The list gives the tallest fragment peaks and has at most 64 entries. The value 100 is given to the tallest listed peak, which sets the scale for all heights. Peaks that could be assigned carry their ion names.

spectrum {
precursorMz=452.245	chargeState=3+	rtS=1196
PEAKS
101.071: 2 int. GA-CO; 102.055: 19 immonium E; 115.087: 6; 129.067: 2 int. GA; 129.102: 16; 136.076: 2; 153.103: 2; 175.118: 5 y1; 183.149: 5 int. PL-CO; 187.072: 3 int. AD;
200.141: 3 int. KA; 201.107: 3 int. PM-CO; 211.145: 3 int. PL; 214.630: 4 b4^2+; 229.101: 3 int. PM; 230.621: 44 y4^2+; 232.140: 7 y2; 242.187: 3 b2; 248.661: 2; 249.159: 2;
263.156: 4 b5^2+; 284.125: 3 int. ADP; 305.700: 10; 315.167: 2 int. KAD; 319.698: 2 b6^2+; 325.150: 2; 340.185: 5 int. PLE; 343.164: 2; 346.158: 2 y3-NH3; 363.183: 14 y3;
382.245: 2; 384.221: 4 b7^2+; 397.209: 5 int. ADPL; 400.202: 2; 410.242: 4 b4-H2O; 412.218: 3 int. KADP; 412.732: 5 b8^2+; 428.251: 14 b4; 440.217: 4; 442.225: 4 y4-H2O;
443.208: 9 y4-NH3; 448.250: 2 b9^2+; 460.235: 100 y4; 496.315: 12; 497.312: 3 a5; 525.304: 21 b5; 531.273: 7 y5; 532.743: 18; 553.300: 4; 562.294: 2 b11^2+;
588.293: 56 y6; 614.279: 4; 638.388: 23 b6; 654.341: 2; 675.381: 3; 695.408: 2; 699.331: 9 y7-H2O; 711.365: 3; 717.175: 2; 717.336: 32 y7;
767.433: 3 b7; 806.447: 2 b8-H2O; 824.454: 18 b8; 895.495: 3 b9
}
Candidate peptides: {"LKADPLEGAPMGR": "98%"}
Modified residues: none
Elemental formula: C58H99N17O18S
Calculated monoisotopic mass: 1353.7075 Da
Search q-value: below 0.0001
Species: Methanococcus maripaludis
Neutral mass: 1353.713 Da

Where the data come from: Species in the dataset: Nitratidesulfovibrio vulgaris str. Hildenborough and Methanococcus maripaludis S2. Sample conditions: treatment: monoculture; material: whole cells; medium: CCMA medium, anaerobic, 37 °C; time: stationary phase. The proteins underwent trypsin digestion. For these measurements the instrument was Orbitrap Exploris 480 and fragmentation was done by HCD.